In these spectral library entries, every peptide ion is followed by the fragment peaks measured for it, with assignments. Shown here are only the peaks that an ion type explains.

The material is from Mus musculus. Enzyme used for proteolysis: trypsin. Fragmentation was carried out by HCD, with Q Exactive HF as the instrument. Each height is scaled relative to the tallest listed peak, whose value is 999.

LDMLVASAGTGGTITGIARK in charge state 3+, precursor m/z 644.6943
104.053/935 (Imm-M)
129.102/980 (y1-H2O)
130.086/573 (y1-NH3)
147.113/999 (y1)
201.123/488 (a2)
229.118/734 (b2)
342.147/134 (b3-H2O)
360.159/876 (b3)
374.247/132 (y3)
473.246/190 (b4)
544.363/222 (y5)
557.325/203 (y12-H2O^2)
566.332/317 (y12^2)
601.848/280 (y13^2)
636.359/189 (y14-H2O^2)
671.881/172 (y15-H2O^2)
680.881/893 (y15^2)
730.417/622 (y16^2)
786.957/204 (y17^2)
859.543/160 (y8)
916.565/182 (y9)
973.580/544 (y10)
1074.628/187 (y11)
1131.656/332 (y12)
Conf.: very high, 99%

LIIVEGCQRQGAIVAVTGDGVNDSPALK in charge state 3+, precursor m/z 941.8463
101.071/129 (Imm-Q)
102.055/73 (Imm-E)
129.103/310 (y1-H2O)
130.087/273 (y1-NH3)
143.118/122 (VA-CO internal)
147.113/366 (y1)
169.097/107 (PA internal)
171.113/163 (VA internal)
173.128/126 (VT-CO internal)
185.165/161 (IV-CO internal)
199.181/468 (a2)
201.124/183 (VT internal)
213.160/147 (IV internal)
227.176/801 (b2)
260.198/158 (y2)
340.260/371 (b3)
428.289/584 (y4)
439.329/141 (b4)
515.321/454 (y5)
568.373/126 (b5)
587.295/120 (y12^2)
599.327/266 (b11^2)
630.344/134 (y6)
634.843/687 (b12^2)
691.387/441 (b13^2)
740.920/143 (b14^2)
744.392/327 (y7)
776.427/127 (b15^2)
900.476/497 (y9)
1015.509/404 (y10)
1072.526/999 (y11)
1128.568/141 (y23^2)
1155.576/253 (y12-H2O)
1173.570/806 (y12)
1184.583/120 (y24-NH3^2)
1254.632/133 (y13-H2O)
1268.676/504 (b12)
1272.645/310 (y13)
1299.157/149 (y26^2)
1325.679/152 (y14-H2O)
1343.688/324 (y14)
1381.761/288 (b13)
1442.731/115 (y15)
1443.730/132 (y15 isotope)
1480.819/233 (b14)
1551.848/128 (b15)
Conf.: high, 90%

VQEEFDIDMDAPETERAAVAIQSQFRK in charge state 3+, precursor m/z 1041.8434
101.071/24 (Imm-Q)
120.081/88 (Imm-F)
129.103/39 (y1-H2O)
130.086/26 (y1-NH3)
147.113/36 (y1)
200.139/74 (a2)
211.108/202 (b2-NH3)
228.134/671 (b2)
241.082/35 (EE-H2O internal)
258.108/82 (QE internal)
259.093/75 (EE internal)
263.102/20 (FD internal)
357.177/237 (b3)
387.152/86 (QEE internal)
406.161/25 (EEF internal)
486.220/169 (b4)
521.189/26 (EEFD internal)
534.223/26 (QEEF internal)
605.293/24 (a5)
633.295/33 (b5)
748.313/113 (b6)
793.423/57 (y6)
802.944/36 (y14^2)
861.404/26 (b7)
915.996/440 (y16^2)
951.516/821 (y17^2)
1000.512/26 (y18-NH3^2)
1009.016/202 (y18^2)
1009.523/278 (y18^2 isotope)
1035.827/35 (precursor-H2O^3)
1074.552/330 (y19^2)
1123.553/66 (y20-NH3^2)
1132.068/853 (y20^2)
1188.608/461 (y21^2)
1237.592/64 (y22-NH3^2)
1246.122/507 (y22^2)
1319.656/387 (y23^2)
1375.659/93 (y24-NH3^2)
1384.191/268 (y24^2)
1439.687/115 (y25-H2O^2)
1448.690/508 (y25^2)
1449.188/999 (y25^2 isotope)
Conf.: very high, 99%

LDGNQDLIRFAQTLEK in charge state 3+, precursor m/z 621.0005
101.071/111 (Imm-Q)
102.056/108 (Imm-E)
120.081/387 (Imm-F)
129.102/581 (y1-H2O)
130.086/449 (y1-NH3)
147.113/676 (y1)
201.123/413 (a2)
229.118/412 (b2)
258.144/167 (a3)
276.154/203 (y2)
286.141/64 (b3)
342.203/110 (DLI internal)
389.241/86 (y3)
490.289/82 (y4)
496.784/86 (y8^2)
553.322/86 (y9^2)
609.865/163 (y10^2)
618.344/63 (y5)
667.376/220 (y11^2)
672.357/70 (y6-NH3)
722.902/83 (y12-NH3^2)
731.411/126 (y12^2)
731.912/136 (y12^2 isotope)
788.425/101 (y13^2)
808.431/103 (y14-NH3^2)
808.937/113 (y14-NH3^2 isotope)
816.940/999 (y14^2)
836.456/93 (y7)
865.447/168 (y15-H2O^2)
865.944/255 (y15-NH3^2)
874.454/994 (y15^2)
1472.747/58 (b13)
Conf.: very high, 99%

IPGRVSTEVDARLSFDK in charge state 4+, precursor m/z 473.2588
102.055/94 (Imm-E)
120.081/126 (Imm-F)
129.102/385 (y1-H2O)
130.086/270 (y1-NH3)
147.113/417 (y1)
183.149/16 (a2)
244.130/18 (y2-H2O)
262.139/78 (y2)
418.735/813 (y7^2)
444.987/202 (y16^4)
445.237/155 (y16^4 isotope)
476.251/49 (y8^2)
525.783/75 (y9^2)
560.629/153 (y15^3)
592.980/999 (y16^3)
609.330/15 (y5)
733.883/18 (y13^2)
951.489/38 (y8)
Conf.: very high, 99%